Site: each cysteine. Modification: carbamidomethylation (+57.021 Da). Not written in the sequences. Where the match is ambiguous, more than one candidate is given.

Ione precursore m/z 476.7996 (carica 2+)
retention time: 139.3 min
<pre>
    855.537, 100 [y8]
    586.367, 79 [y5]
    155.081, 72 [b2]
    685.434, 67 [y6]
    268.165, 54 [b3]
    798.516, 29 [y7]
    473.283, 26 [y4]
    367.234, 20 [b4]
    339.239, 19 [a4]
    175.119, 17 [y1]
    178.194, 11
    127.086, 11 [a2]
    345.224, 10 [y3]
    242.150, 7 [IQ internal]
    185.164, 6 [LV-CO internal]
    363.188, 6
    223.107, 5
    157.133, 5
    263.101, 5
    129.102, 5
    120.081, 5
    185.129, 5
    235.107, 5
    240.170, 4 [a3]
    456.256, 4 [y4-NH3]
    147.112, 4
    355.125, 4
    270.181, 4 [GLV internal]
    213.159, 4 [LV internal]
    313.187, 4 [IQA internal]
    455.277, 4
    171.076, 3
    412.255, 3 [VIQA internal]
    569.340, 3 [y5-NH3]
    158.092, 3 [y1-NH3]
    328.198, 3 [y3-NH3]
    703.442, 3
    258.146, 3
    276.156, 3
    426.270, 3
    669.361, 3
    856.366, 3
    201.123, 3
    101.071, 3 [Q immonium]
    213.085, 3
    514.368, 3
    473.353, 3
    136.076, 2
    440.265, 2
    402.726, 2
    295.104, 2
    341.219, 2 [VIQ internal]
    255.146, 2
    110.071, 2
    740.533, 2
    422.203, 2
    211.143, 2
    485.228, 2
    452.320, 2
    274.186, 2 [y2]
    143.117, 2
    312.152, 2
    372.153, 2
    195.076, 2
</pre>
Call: PGLVIQAVR (prob. 99%)
Formula: C43H77N13O11; Error: -2.0 ppm; Intensity explained: 82%; Backbone bonds with an ion: 8 of 8; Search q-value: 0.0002; From protein: Erlin-2 (ERLIN2, O94905); Species: Homo sapiens; Neutral mass: 951.585 Da; Termini: one end was not made by the enzyme; Residues the ladder does not order: none

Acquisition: Species: Homo sapiens. The sample: material: retinal pigment epithelium, organelle-enriched fraction; clinical group: no AMD (Minnesota Grading System stage 1). Digest: trypsin. Instrument = Orbitrap Fusion Lumos.